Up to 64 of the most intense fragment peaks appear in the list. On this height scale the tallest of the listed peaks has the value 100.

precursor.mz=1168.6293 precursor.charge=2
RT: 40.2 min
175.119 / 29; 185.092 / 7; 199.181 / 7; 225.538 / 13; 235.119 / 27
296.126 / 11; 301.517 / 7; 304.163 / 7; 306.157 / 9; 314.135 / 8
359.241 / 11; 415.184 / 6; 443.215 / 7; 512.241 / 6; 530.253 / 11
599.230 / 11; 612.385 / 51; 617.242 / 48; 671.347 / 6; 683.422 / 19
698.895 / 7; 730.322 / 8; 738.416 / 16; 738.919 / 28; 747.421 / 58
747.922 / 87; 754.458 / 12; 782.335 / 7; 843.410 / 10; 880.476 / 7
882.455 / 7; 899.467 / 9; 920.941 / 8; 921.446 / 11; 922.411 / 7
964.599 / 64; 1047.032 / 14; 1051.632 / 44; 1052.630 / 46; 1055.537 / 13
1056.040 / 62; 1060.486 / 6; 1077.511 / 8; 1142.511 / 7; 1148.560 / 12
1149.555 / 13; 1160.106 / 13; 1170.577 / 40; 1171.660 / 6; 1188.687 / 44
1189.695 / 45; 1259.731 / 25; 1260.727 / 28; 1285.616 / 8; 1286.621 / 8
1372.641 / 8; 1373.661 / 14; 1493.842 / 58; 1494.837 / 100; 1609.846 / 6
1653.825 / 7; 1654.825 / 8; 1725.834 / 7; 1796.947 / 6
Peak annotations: 175.12 -> y1, 185.09 -> int PS, 199.18 -> a2, 235.12 -> int PH, 296.13 -> int PSE-H2O, 306.16 -> int PHA, 314.14 -> int PSE, 359.24 -> y3, 415.18 -> int PSET, 443.22 -> int PHAH, 612.39 -> y6, 617.24 -> int PSETSD, 683.42 -> y7, 698.90 -> y14^2+, 738.42 -> y15-H2O^2+, 738.92 -> y15-H2O^2+ isotope, 747.42 -> y15^2+, 747.92 -> y15^2+ isotope, 754.46 -> y8, 843.41 -> b8, 964.60 -> y10, 1047.03 -> y21-NH3^2+, 1051.63 -> y11, 1052.63 -> y11 isotope, 1055.54 -> y21^2+, 1148.56 -> b11, 1149.56 -> b11 isotope, 1160.11 -> parent-NH3^2+, 1171.66 -> y12-NH3, 1188.69 -> y12, 1189.70 -> y12 isotope, 1259.73 -> y13, 1260.73 -> y13 isotope, 1285.62 -> b12, 1286.62 -> b12 isotope, 1372.64 -> b13, 1493.84 -> y15, 1494.84 -> y15 isotope, 1653.83 -> b16, 1654.83 -> b16 isotope, 1796.95 -> y18
Suggested sequence: ILPSETSDPHAHSPLAAPGVALR - 0.99
Elemental formula: C103H166N30O32
Intensity explained: 79%
Backbone bonds with an ion: 13 of 22
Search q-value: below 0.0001
Measured neutral mass: 2335.244 Da

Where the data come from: The biological source of the sample is Streptomyces peucetius subsp. caesius. Proteins were digested with trypsin. Which instrument and fragmentation? Q Exactive HF and HCD.